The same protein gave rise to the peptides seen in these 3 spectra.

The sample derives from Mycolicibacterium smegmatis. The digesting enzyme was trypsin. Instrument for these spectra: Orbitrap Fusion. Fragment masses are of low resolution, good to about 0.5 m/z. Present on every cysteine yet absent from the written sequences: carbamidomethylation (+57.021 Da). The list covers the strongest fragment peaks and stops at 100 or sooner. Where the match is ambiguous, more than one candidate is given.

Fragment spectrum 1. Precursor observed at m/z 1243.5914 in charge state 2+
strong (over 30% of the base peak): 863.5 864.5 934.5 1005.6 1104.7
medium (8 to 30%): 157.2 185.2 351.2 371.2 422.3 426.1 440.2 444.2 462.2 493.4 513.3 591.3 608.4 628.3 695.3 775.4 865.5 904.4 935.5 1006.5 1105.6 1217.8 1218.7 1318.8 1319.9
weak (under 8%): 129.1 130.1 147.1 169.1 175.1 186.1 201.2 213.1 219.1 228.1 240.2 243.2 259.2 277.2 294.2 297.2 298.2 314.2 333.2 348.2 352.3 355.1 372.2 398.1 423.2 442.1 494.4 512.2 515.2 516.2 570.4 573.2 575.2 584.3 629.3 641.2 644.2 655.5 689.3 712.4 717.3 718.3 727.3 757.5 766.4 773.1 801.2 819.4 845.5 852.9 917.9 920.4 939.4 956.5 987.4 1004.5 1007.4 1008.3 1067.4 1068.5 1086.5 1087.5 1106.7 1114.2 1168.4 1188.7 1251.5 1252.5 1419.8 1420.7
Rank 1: ALEEGGAM(ox)EYTTIVAAPASDAAGFK (prob. 99%)
Matched peaks: 147.1 [y1] | 294.2 [y2] | 351.2 [y3] | 422.3 [y4] | 493.4 [y5] | 608.4 [y6] | 695.3 [y7] | 766.4 [y8] | 863.5 [y9] | 934.5 [y10] | 1005.6 [y11] | 1104.7 [y12] | 1217.8 [y13] | 1318.8 [y14] | 1419.8 [y15] | 185.2 [b2] | 314.2 [b3] | 628.3 [b7] | 775.4 [b8] | 904.4 [b9] | 129.1 [y1-H2O] | 277.2 [y2-NH3] | 591.3 [y6-NH3] | 845.5 [y9-H2O] | 757.5 [b8-H2O] | 1251.5 [b12-H2O] | 157.2 [a2] | 423.2 [y4 isotope] | 494.4 [y5 isotope] | 864.5 [y9 isotope] | 935.5 [y10 isotope] | 1006.5 [y11 isotope] | 1105.6 [y12 isotope] | 1218.7 [y13 isotope] | 1252.5 [b12-H2O isotope] | 1319.9 [y14 isotope] | 1420.7 [y15 isotope]

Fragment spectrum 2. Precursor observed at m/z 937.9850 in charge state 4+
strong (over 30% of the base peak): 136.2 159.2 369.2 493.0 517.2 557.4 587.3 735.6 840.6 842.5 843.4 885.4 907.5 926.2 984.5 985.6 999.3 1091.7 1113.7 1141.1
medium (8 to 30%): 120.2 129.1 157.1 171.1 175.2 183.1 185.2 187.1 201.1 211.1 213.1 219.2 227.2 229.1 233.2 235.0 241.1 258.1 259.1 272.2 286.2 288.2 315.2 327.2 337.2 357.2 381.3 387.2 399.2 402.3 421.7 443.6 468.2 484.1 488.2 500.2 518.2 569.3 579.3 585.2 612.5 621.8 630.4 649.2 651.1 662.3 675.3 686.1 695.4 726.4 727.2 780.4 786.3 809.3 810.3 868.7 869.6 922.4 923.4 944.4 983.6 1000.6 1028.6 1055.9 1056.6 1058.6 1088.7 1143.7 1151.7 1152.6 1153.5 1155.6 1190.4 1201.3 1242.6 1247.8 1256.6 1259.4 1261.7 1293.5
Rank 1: QPQYSPLAVEEQVVAIFLGTQGHLDSVPVEDVQR (prob. 99%)
Matched peaks: 175.2 [y1] | 402.3 [y3] | 842.5 [y7] | 421.7 [y7²⁺] | 1028.6 [y9] | 1143.7 [y10] | 1256.6 [y11] | 840.6 [y15²⁺] | 999.3 [y18²⁺] | 1190.4 [y22²⁺] | 885.4 [b8] | 984.5 [b9] | 1113.7 [b10] | 557.4 [b10²⁺] | 1242.6 [b11] | 157.1 [y1-H2O] | 286.2 [y2-NH3] | 337.2 [b3-NH3] | 500.2 [b4-NH3 or y4-NH3] | 517.2 [y4 or b4] | 136.2 [immonium Y] | 843.4 [y7 isotope] | 985.6 [b9 isotope]

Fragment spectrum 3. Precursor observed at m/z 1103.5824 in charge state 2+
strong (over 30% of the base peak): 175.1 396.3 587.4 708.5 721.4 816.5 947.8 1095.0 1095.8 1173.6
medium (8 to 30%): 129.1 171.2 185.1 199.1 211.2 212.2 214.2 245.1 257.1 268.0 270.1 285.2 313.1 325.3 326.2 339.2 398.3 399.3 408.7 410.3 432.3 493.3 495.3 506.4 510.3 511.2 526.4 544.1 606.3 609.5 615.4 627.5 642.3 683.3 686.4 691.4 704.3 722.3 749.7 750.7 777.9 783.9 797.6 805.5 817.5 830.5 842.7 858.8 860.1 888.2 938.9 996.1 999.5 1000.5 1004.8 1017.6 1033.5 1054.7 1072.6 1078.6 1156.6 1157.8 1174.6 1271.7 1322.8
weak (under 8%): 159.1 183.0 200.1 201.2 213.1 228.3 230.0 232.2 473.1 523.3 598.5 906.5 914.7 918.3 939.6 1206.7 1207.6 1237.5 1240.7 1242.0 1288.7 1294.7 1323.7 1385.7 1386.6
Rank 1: VVNPLGQPIDGQGDIAAETRR (prob. 99%)
Matched peaks: 175.1 [y1] | 432.3 [y3] | 816.5 [y7] | 1173.6 [y11] | 587.4 [y11²⁺] | 1288.7 [y12] | 947.8 [y18²⁺] | 1004.8 [y19²⁺] | 199.1 [b2] | 313.1 [b3] | 410.3 [b4] | 523.3 [b5] | 708.5 [b7] | 805.5 [b8] | 1033.5 [b10] | 615.4 [y5-NH3] | 1156.6 [y11-NH3] | 691.4 [b7-NH3] | 1072.6 [b11-H2O] | 171.2 [a2] | 285.2 [a3] | 495.3 [a5] | 1095.0 [parent-H2O²⁺] | 817.5 [y7 isotope] | 1174.6 [y11 isotope]

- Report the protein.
  ATP synthase subunit alpha (atpA, A0R202).

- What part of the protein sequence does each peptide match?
  VVNPLGQPIDGQGDIAAETRR (110-130), ALEEGGAMEYTTIVAAPASDAAGFK (222-246), QPQYSPLAVEEQVVAIFLGTQGHLDSVPVEDVQR (433-466).

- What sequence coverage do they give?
  Coverage 15% (80/548 residues).